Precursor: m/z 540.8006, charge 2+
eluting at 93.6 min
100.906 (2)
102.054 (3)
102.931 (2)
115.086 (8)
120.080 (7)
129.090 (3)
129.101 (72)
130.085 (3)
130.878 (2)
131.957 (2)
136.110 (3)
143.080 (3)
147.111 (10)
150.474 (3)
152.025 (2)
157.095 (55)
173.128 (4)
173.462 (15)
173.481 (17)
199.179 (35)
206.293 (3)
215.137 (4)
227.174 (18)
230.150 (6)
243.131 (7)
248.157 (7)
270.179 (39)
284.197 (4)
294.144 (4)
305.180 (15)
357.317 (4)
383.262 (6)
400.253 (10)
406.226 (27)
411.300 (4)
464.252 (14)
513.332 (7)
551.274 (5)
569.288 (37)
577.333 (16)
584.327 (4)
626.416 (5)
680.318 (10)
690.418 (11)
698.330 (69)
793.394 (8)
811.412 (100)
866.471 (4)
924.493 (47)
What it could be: {"(+43.01)-LLLEYTGTK": "90%"}
Modifications: carbamylation on the N-terminus | Molecular formula: C49H81N11O16 | Calculated mass: 1079.5863 Da | Precursor error: +0.3 ppm | Intensity explained: 77% | Cleavages seen: 8 of 8 | Observed mass: 1079.587 Da
Ions assigned:
811.412,y7
129.101,a1
698.330,y6
157.095,b1
924.493,y8
270.179,b2
569.288,y5
199.179,internal LL-28
406.226,y4
227.174,internal LL
305.180,y3
680.318,y6-18
147.111,y1
243.131,internal LE
248.157,y2
383.262,b3
230.150,y2-18
551.274,y5-18
215.137,internal LE-28
130.085,y1-17
102.054,E immonium

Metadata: The sample is from Labeo rohita. Conditions of this sample: material: intestine tissue; treatment: vehicle (PBS injection); time: 48 hours post infection. Proteolysis was carried out with trypsin. The measurements used Orbitrap Fusion as the mass spectrometer and HCD for fragmentation.